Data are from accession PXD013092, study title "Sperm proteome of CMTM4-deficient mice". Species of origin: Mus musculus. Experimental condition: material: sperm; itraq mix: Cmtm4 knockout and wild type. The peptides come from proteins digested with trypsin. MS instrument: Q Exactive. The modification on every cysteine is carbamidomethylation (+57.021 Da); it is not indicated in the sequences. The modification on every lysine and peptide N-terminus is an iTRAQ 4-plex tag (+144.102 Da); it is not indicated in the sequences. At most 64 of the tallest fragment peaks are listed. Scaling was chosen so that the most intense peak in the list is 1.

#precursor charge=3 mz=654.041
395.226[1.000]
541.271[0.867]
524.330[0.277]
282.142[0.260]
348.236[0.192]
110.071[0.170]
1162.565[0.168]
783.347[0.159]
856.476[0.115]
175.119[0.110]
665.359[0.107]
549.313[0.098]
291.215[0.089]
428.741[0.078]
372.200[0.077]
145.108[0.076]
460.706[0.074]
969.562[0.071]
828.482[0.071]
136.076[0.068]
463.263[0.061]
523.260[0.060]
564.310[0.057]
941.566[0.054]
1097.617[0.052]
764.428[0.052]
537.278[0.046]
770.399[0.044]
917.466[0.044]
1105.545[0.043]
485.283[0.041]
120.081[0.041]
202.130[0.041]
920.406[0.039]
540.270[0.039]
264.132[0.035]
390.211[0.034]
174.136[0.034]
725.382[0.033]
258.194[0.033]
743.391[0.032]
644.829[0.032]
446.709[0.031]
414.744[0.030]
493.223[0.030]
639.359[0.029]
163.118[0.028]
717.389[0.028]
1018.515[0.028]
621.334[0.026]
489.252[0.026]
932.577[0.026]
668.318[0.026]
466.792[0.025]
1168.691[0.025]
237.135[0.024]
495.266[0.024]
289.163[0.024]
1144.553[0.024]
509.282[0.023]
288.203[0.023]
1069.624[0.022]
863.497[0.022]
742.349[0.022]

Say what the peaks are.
{"145.108": "intact tag", "291.215": "y1", "348.236": "y2", "372.200": "b6++", "428.741": "b7++", "463.263": "y3", "485.283": "b8++", "549.313": "b9++", "564.310": "y4", "665.359": "y5", "725.382": "b6-H2O", "743.391": "b6", "764.428": "y6", "828.482": "a7", "856.476": "b7", "863.497": "y7", "941.566": "a8", "969.562": "b8", "1069.624": "a9", "1097.617": "b9"}

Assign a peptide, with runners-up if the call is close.
- RPNSGSLIQVVTTDGK - 0.99